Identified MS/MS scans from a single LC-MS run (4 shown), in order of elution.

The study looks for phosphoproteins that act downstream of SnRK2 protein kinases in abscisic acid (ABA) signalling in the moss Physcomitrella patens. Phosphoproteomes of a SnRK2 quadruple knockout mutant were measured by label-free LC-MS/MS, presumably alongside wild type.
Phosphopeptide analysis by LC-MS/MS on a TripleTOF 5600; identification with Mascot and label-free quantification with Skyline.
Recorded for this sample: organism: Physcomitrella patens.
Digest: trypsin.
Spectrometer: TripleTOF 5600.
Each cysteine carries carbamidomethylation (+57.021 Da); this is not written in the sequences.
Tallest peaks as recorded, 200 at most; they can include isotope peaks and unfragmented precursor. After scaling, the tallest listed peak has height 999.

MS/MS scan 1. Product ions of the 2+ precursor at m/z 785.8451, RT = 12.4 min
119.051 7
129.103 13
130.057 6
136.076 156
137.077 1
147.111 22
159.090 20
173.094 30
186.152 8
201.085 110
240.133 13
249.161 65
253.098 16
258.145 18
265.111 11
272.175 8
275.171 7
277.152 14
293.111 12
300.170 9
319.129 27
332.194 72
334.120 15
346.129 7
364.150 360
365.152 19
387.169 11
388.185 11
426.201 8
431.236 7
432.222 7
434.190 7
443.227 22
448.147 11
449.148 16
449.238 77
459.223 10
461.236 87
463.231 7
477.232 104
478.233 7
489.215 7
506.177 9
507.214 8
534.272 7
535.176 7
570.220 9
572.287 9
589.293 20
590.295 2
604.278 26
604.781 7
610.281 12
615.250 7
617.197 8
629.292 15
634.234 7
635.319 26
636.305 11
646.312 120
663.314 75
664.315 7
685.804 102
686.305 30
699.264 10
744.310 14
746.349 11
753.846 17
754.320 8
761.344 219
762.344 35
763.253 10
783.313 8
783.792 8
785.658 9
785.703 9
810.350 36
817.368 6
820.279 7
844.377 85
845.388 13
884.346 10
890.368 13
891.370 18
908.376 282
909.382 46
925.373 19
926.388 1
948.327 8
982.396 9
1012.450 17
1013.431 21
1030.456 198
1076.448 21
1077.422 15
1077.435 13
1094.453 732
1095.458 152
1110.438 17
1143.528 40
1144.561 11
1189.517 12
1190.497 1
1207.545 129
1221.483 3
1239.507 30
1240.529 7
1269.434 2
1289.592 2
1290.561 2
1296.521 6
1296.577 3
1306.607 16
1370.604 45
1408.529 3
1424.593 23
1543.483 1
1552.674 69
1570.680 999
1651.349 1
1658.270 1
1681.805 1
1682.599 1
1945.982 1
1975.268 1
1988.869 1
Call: AEYIWM(+15.99)DGQEGQK [very strong, 99%]
Fragment ions: 147.11 -> y_1 | 275.17 -> y_2 | 332.19 -> y_3 | 461.24 -> y_4 | 589.29 -> y_5 | 646.31 -> y_6 | 761.34 -> y_7 | 908.38 -> y_8 | 1094.45 -> y_9 | 1207.55 -> y_10 | 604.28 -> y_10^2 | 1370.60 -> y_11 | 685.80 -> y_11^2 | 201.09 -> b_2 | 364.15 -> b_3 | 477.23 -> b_4 | 663.31 -> b_5 | 810.35 -> b_6 | 925.37 -> b_7 | 982.40 -> b_8 | 1110.44 -> b_9 | 1239.51 -> b_10 | 1296.52 -> b_11 | 1424.59 -> b_12 | 129.10 -> y_1-H2O | 258.15 -> y_2-NH3 | 443.23 -> y_4-H2O | 629.29 -> y_6-NH3 | 744.31 -> y_7-NH3 | 844.38 -> y_8-CH4SO | 890.37 -> y_8-H2O | 1030.46 -> y_9-CH4SO | 1076.45 -> y_9-H2O | 1077.44 -> y_9-NH3 | 1189.52 -> y_10-H2O | 1190.50 -> y_10-NH3 | 1306.61 -> y_11-CH4SO | 459.22 -> b_4-H2O | 746.35 -> b_6-CH4SO | 1221.48 -> b_10-H2O | 173.09 -> a_2 | 449.24 -> a_4 | 635.32 -> a_5 | 753.85 -> precursor-CH4SO^2 | 1570.68 -> precursor | 249.16 -> internal YI-CO | 272.18 -> internal IW-CO | 277.15 -> internal YI | 293.11 -> internal EY | 300.17 -> internal IW | 334.12 -> internal WM(+15.99) | 448.15 -> internal M(+15.99)DGQ | 449.15 -> internal WM(+15.99)D | 463.23 -> internal YIW | 136.08 -> Y immonium | 159.09 -> W immonium | 137.08 -> Y immonium iso1 | 365.15 -> b_3 iso1 | 478.23 -> b_4 iso1 | 590.30 -> y_5 iso1 | 604.78 -> y_10^2 iso1 | 664.32 -> b_5 iso1 | 686.31 -> y_11^2 iso1 | 762.34 -> y_7 iso1 | 845.39 -> y_8-CH4SO iso1 | 909.38 -> y_8 iso1 | 1095.46 -> y_9 iso1

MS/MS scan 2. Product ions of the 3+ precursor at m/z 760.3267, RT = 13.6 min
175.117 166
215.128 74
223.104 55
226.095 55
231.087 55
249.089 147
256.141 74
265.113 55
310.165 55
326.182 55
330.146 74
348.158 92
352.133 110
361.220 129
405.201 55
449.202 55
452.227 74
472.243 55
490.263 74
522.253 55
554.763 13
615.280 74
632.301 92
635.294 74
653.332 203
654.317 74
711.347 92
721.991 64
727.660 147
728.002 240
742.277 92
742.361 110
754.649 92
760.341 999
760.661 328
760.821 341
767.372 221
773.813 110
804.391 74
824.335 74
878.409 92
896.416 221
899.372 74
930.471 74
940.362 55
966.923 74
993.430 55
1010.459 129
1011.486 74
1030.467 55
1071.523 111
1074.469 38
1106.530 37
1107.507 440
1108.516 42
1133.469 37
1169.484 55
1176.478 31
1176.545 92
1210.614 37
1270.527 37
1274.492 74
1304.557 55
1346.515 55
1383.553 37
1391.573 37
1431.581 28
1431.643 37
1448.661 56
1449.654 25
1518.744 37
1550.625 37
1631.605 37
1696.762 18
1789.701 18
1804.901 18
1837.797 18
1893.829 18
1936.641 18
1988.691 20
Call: M(+15.99)TVGNLTGSQS(+79.97)PNENYESVR [strong, 85%]; alternatively M(+15.99)TVGNLTGS(+79.97)QSPNENYESVR [very weak, 10%]
The peaks do not settle the modification site.
Fragment ions (top candidate): 175.12 -> y_1 | 361.22 -> y_3 | 490.26 -> y_4 | 653.33 -> y_5 | 767.37 -> y_6 | 896.42 -> y_7 | 1010.46 -> y_8 | 1107.51 -> y_9 | 1274.49 -> y_10 | 773.81 -> y_13^2 | 824.34 -> y_14^2 | 249.09 -> b_2 | 348.16 -> b_3 | 632.30 -> b_6 | 1383.55 -> b_13 | 1789.70 -> b_16 | 472.24 -> y_4-H2O | 878.41 -> y_7-H2O | 993.43 -> y_8-NH3 | 1176.55 -> y_10-H3PO4 | 1448.66 -> y_13-H3PO4 | 330.15 -> b_3-H2O | 615.28 -> b_6-NH3 | 1074.47 -> b_11-H3PO4 | 727.66 -> precursor-H3PO4^3 | 754.65 -> precursor-NH3^3 | 1108.52 -> y_9 iso1 | 1449.65 -> y_13-H3PO4 iso1

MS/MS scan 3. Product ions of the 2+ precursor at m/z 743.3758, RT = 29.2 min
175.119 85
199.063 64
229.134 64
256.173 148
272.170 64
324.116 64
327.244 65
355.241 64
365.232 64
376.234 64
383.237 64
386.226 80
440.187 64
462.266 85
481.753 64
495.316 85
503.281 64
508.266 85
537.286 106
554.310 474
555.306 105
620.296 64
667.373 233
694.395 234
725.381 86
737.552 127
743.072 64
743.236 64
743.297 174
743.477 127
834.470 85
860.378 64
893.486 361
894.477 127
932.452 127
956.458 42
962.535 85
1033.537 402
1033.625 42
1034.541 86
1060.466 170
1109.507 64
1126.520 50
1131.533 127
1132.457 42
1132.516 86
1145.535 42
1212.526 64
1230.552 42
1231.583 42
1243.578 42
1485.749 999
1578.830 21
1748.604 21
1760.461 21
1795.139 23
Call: AALVAS(+79.97)PELPAPNR [strong, 90%]
Fragment ions: 175.12 -> y_1 | 554.31 -> y_5 | 893.49 -> y_8 | 1060.47 -> y_9 | 1131.53 -> y_10 | 355.24 -> b_4 | 932.45 -> b_9 | 537.29 -> y_5-NH3 | 481.75 -> y_9-H3PO4^2 | 1033.54 -> y_10-H3PO4 | 834.47 -> b_9-H3PO4 | 694.40 -> precursor-H3PO4^2 | 1485.75 -> precursor | 1034.54 -> y_10-H3PO4 iso1

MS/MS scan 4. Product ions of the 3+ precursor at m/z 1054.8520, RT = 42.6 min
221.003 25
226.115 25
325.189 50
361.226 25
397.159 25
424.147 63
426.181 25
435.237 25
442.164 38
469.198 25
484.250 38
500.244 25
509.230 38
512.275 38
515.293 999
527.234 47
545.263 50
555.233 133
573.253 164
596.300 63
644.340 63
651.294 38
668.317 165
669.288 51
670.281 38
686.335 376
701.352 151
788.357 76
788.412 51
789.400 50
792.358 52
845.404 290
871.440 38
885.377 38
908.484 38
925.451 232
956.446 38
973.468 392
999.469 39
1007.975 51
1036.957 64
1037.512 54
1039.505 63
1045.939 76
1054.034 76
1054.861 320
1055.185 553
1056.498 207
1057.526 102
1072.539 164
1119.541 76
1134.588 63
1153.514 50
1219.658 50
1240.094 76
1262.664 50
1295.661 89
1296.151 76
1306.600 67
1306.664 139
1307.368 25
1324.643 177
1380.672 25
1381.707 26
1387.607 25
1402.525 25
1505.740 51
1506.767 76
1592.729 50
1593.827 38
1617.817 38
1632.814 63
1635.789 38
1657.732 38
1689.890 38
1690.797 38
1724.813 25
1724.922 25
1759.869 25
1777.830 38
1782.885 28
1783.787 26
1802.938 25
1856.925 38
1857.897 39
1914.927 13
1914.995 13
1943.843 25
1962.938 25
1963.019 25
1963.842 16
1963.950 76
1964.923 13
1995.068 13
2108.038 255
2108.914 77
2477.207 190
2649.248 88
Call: EENSILPAAMPQVFESISFVQGSGEPGSVR [very strong, 99%]
Fragment ions: 361.23 -> y_3 | 515.29 -> y_5 | 644.34 -> y_6 | 701.35 -> y_7 | 845.40 -> y_9 | 973.47 -> y_10 | 1072.54 -> y_11 | 1306.66 -> y_13 | 1506.77 -> y_15 | 1635.79 -> y_16 | 1782.89 -> y_17 | 1119.54 -> y_21^2 | 2477.21 -> y_24 | 1295.66 -> y_25^2 | 573.25 -> b_5 | 686.34 -> b_6 | 925.45 -> b_9 | 1056.50 -> b_10 | 1380.67 -> b_13 | 1856.93 -> b_17 | 956.45 -> y_10-NH3 | 1617.82 -> y_16-H2O | 442.16 -> b_4-H2O | 555.23 -> b_5-H2O | 668.32 -> b_6-H2O | 325.19 -> internal PQV